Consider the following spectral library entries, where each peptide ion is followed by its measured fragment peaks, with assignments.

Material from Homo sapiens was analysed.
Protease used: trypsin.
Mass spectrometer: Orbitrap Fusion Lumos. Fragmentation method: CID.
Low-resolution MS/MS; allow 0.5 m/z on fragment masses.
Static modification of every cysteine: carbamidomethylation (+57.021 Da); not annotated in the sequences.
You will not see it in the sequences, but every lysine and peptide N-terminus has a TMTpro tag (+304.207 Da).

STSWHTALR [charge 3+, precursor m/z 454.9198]
767.44 | 3 / 766.59 | 7 / 753.46 | 3 / 752.40 | 4 / 748.19 | 3 /
614.82 | 4 / 604.55 | 8 / 603.36 | 5 / 602.38 | 6 / 601.63 | 3 /
598.61 | 5 / 597.17 | 12 <y5+> / 580.38 | 6 <b3+> / 571.68 | 5 / 566.31 | 3 /
565.27 | 4 / 564.53 | 3 / 553.69 | 5 / 552.73 | 7 / 538.94 | 4 /
521.72 | 3 / 502.89 | 8 / 460.32 | 15 <y4+> / 451.36 | 13 / 450.18 | 24 /
449.06 | 100 <parent-H2O+++> / 447.10 | 10 / 446.12 | 25 / 445.41 | 10 / 443.51 | 10 <b5-H2O++> /
442.40 | 5 / 441.12 | 8 / 439.83 | 9 / 439.16 | 40 / 438.31 | 17 /
437.01 | 13 / 434.69 | 22 / 433.66 | 26 / 431.53 | 4 / 429.40 | 7 /
428.33 | 5 / 427.28 | 3 / 425.31 | 5 / 424.13 | 5 / 423.12 | 50 /
419.14 | 15 / 415.80 | 3 / 413.58 | 4 / 412.57 | 7 / 409.14 | 4 /
408.00 | 3 / 406.47 | 3 / 404.77 | 6 / 383.18 | 4 / 379.35 | 6 /
360.71 | 4 / 359.45 | 3 / 351.92 | 4 / 351.18 | 5 / 323.39 | 4 /
299.43 | 14 <y5++> / 290.19 | 4 / 222.46 | 4 / 159.56 | 4
Confidence in the match: highly likely, 85%

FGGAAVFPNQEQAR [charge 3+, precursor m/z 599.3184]
1005.48 | 3 / 1004.55 | 12 / 991.17 | 2 / 990.49 | 7 <y8+ M+1> / 989.49 | 32 <y8+> /
955.51 | 7 <b7+ M+1> / 954.48 | 22 <b7+> / 875.54 | 4 / 842.52 | 100 <y7+> / 841.84 | 4 /
825.30 | 3 / 821.23 | 17 / 819.99 | 5 / 818.61 | 19 / 811.34 | 8 <b13++> /
809.16 | 3 / 807.58 | 62 <b6+> / 806.36 | 5 / 792.38 | 4 / 774.53 | 2 /
745.31 | 5 <y6+> / 711.93 | 4 / 709.37 | 4 <b5+ M+1> / 708.34 | 35 <b5+> / 707.32 | 3 /
702.93 | 6 / 682.37 | 2 / 673.61 | 2 / 672.65 | 3 / 661.28 | 2 /
656.72 | 3 / 655.49 | 18 / 647.77 | 3 / 645.59 | 3 / 644.82 | 26 <y12++> /
631.06 | 4 / 593.42 | 20 <parent-H2O+++> / 591.80 | 3 / 590.35 | 4 / 587.49 | 3 /
583.10 | 2 / 580.71 | 2 / 578.98 | 2 / 571.39 | 29 <y10-H2O++> / 567.11 | 2 /
562.39 | 2 / 557.29 | 9 / 549.67 | 2 / 544.72 | 10 <y9++> / 526.48 | 5 /
509.51 | 2 / 508.39 | 33 / 503.34 | 4 <y4+> / 495.39 | 68 <y8++> / 486.68 | 2 /
477.79 | 86 <b7++> / 451.43 | 4 / 434.22 | 2 / 421.92 | 59 <y7++> / 404.41 | 85 <b6++> /
403.72 | 9 / 396.93 | 16 / 374.15 | 3 <y3+> / 354.74 | 13 <b5++>
Confidence in the match: almost certain, 99%